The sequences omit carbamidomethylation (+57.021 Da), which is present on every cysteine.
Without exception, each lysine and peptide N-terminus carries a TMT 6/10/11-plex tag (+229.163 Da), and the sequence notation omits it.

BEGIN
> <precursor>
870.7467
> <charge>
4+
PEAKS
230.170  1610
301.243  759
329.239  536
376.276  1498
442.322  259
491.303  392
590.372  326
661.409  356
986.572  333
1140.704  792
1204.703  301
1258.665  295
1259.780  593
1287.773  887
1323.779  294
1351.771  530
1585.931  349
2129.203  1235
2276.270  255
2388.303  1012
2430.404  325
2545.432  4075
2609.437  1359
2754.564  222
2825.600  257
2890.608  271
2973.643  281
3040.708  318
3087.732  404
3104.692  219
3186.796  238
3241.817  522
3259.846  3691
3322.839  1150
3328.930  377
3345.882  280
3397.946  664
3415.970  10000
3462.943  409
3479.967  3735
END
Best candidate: VLM(+15.99)EKEFPGFLENQKDPLAVDK (confidence 0.99)
Modified residues: oxidation on M3
Chemical formula: C148[13C]16H263N31[15N]4O44S
Explained intensity: 54%
Precursor neutral mass: 3478.958 Da
Residues the ladder does not order: M3-E6, P8-E12, N13-K15, P17-L18
Peak assignments: 376.276 [y1]; 491.303 [y2]; 590.372 [y3]; 661.409 [y4]; 986.572 [y7]; 1585.931 [y10]; 2129.203 [y15]; 2276.270 [y16]; 329.239 [b1]; 442.322 [b2]; 1204.703 [b6]; 1351.771 [b7]; 2609.437 [b16]; 2890.608 [b19]; 3104.692 [b21]; 2388.303 [y17-NH3]; 3087.732 [y21-CH4SO]; 1140.704 [b6-CH4SO]; 1287.773 [b7-CH4SO]; 2430.404 [b15-CH4SO]; 2545.432 [b16-CH4SO]; 3040.708 [b21-CH4SO]; 301.243 [a1]; 1323.779 [a7]; 3479.967 [prec]; 230.170 [intact tag]

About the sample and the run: Species sampled: Homo sapiens. Sample conditions: material: esophageal biopsy; multiplexed: Barrett's esophagus, paired adjacent normal and non-Barrett's control biopsies. Peptides were produced with trypsin as the protease. Acquired on Q Exactive HF-X. Peaks come from MaxQuant's processed lists, in which most multiply charged fragments are given as 1+.